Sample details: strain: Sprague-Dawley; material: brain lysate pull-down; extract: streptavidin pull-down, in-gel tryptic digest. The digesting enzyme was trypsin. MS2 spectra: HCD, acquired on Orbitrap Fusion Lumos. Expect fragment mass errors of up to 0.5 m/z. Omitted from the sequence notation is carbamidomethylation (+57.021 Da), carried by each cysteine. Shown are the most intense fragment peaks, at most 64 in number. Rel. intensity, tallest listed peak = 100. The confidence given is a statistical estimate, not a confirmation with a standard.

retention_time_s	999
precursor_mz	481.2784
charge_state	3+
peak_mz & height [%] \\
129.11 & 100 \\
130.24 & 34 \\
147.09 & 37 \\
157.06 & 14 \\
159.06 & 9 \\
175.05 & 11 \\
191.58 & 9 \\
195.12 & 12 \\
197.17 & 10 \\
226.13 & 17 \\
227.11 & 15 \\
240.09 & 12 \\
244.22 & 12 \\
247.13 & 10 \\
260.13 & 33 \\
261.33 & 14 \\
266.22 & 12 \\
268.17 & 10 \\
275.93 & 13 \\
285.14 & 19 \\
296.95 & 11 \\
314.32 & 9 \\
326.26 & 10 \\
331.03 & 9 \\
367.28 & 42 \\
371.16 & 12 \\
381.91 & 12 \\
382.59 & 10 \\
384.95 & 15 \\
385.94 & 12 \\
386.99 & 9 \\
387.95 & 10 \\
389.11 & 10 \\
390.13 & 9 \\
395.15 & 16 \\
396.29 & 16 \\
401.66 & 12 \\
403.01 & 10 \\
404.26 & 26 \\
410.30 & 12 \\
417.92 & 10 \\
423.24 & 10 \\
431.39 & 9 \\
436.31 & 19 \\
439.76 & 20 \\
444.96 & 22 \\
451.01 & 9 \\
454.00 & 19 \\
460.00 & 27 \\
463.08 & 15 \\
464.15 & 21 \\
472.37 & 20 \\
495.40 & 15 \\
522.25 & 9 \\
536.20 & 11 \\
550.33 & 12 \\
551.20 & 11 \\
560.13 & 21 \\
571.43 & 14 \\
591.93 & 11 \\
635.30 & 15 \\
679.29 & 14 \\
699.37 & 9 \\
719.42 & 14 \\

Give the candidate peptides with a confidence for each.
{"RKPPAEKVM[Oxidation]EIK": 0.99}

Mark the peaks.
  129.11 a1+ or y1-H2O+
  147.09 y1+
  260.13 y2+
  404.26 b7++
  285.14 b2+
  454.00 b8++
  635.30 y5+
  679.29 b6+
  240.09 b4++
  550.33 b5+
  371.16 y3-H2O+
  591.93 b10++
  536.20 y4+
  268.17 b2-NH3+
  191.58 b3++

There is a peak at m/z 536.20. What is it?
The peak at m/z 536.20 is the ion y4+, which here means the last 4 residues (MEIK), charge 1+.

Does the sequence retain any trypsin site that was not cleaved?
Missed after R1 and K7; count 2.